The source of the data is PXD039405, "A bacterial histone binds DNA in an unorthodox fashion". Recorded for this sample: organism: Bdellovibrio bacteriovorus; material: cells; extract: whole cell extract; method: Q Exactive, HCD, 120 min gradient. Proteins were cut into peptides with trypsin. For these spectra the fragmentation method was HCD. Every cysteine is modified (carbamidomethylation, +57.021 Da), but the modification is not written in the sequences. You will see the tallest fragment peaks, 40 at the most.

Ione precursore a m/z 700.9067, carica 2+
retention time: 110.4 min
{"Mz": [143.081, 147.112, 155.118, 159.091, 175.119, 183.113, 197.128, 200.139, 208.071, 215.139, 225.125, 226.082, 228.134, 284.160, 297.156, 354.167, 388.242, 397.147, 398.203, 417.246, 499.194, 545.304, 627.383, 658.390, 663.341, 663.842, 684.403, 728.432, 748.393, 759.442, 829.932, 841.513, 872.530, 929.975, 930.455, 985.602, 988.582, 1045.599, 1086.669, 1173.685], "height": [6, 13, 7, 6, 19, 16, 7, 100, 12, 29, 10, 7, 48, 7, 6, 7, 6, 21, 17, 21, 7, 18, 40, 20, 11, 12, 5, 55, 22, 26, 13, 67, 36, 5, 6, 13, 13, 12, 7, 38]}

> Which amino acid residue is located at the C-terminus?
It is lysine (K).

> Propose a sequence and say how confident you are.
NISTLLTLQGAAAK, 99%

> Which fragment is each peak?
147.11 -> y1, 417.25 -> y5, 545.30 -> y6, 658.39 -> y7, 759.44 -> y8, 872.53 -> y9, 985.60 -> y10, 1086.67 -> y11, 1173.69 -> y12, 228.13 -> b2, 297.16 -> b3-H2O, 398.20 -> b4-H2O, 200.14 -> a2, 143.08 -> int. AA, 197.13 -> int. TL-H2O, 215.14 -> int. TL